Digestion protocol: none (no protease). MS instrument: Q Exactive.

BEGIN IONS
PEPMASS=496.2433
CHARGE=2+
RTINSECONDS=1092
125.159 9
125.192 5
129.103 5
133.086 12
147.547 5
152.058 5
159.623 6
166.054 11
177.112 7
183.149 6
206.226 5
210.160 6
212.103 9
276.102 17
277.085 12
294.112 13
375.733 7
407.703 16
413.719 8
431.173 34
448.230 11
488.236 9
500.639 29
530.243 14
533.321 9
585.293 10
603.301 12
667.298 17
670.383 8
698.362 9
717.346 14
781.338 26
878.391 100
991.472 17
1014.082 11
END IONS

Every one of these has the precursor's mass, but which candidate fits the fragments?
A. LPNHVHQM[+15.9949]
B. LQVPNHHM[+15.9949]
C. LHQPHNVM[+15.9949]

Answer: A

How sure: almost certain, 99%
Peak assignments: y7 (878.39); y3 (431.17); y6 (781.34); y5 (667.30); p (991.47); y2-H2O (276.10); y4 (530.24); y6-CH4SO (717.35); y2 (294.11); y2-NH3 (277.09); y5-CH4SO (603.30); y1 (166.05); PNHV internal (448.23); PNHVH internal (585.29); PN internal (212.10); b6 (698.36); NHVH internal (488.24); a6 (670.38); b7^2 (413.72); a2 (183.15)